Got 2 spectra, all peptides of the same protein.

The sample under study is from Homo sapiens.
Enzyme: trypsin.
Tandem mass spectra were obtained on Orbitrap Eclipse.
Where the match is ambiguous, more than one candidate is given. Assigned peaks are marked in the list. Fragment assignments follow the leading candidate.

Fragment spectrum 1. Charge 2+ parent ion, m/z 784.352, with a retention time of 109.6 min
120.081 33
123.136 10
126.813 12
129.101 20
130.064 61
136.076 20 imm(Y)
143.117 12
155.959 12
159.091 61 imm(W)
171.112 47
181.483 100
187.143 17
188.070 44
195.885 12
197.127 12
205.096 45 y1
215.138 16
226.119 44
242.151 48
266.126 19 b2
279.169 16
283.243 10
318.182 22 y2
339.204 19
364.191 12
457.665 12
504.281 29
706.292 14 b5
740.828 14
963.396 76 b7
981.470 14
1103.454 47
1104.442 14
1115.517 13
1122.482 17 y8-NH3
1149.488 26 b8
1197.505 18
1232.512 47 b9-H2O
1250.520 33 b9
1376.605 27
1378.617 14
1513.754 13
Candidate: HQYYNQEWTLW [very strong, 99%]

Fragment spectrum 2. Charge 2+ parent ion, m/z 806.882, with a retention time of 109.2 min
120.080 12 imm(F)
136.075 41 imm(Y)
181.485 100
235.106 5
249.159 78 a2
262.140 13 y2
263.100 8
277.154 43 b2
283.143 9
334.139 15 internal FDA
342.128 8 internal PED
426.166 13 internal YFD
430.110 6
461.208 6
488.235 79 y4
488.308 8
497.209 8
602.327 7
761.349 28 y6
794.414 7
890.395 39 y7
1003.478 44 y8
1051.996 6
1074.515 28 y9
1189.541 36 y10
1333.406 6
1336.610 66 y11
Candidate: LYFDALEC(cam)LPEDK [very strong, 99%]

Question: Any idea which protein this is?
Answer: Ubiquitin-like modifier-activating enzyme 1 (UBA1, P22314).

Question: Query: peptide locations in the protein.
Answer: LYFDALECLPEDK (424-436), HQYYNQEWTLW (945-955).

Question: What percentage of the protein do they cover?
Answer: Together they cover 24 out of 1058 residues (2%).